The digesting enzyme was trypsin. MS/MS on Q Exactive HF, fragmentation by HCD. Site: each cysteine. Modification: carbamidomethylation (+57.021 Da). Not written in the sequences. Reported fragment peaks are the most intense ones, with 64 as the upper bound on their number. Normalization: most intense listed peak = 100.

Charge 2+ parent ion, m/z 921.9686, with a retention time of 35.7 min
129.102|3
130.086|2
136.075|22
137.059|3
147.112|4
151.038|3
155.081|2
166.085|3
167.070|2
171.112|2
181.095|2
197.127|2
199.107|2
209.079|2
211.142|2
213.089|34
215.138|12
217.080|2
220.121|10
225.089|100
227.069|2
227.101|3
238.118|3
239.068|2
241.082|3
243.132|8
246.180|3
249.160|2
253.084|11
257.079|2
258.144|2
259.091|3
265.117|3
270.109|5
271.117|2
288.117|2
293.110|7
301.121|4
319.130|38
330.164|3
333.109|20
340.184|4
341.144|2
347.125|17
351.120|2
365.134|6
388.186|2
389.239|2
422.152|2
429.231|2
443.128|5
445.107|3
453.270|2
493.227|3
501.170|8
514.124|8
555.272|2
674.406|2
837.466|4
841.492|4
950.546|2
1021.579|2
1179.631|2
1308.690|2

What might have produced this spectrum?
ELYEEGTAIYSELVVK
Confidence: 99%
Lower-ranked matches: n/a

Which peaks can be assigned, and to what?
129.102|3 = y1-H2O
130.086|2 = y1-NH3
136.075|22 = imm. Y
137.059|3 = ?
147.112|4 = y1
151.038|3 = ?
155.081|2 = ?
166.085|3 = ?
167.070|2 = ?
171.112|2 = ?
181.095|2 = ?
197.127|2 = ?
199.107|2 = ?
209.079|2 = ?
211.142|2 = ?
213.089|34 = ?
215.138|12 = a2
217.080|2 = ?
220.121|10 = ?
225.089|100 = ?
227.069|2 = ?
227.101|3 = ?
238.118|3 = ?
239.068|2 = ?
241.082|3 = ?
243.132|8 = b2
246.180|3 = y2
249.160|2 = ?
253.084|11 = ?
257.079|2 = ?
258.144|2 = ?
259.091|3 = ?
265.117|3 = ?
270.109|5 = ?
271.117|2 = ?
288.117|2 = ?
293.110|7 = ?
301.121|4 = ?
319.130|38 = ?
330.164|3 = ?
333.109|20 = ?
340.184|4 = ?
341.144|2 = ?
347.125|17 = ?
351.120|2 = ?
365.134|6 = ?
388.186|2 = b3-H2O
389.239|2 = ?
422.152|2 = ?
429.231|2 = ?
443.128|5 = ?
445.107|3 = ?
453.270|2 = ?
493.227|3 = ?
501.170|8 = ?
514.124|8 = ?
555.272|2 = ?
674.406|2 = y6
837.466|4 = y7
841.492|4 = ?
950.546|2 = y8
1021.579|2 = y9
1179.631|2 = ?
1308.690|2 = y12

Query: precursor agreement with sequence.
Theoretical m/z 921.9722; mass error -3.9 ppm.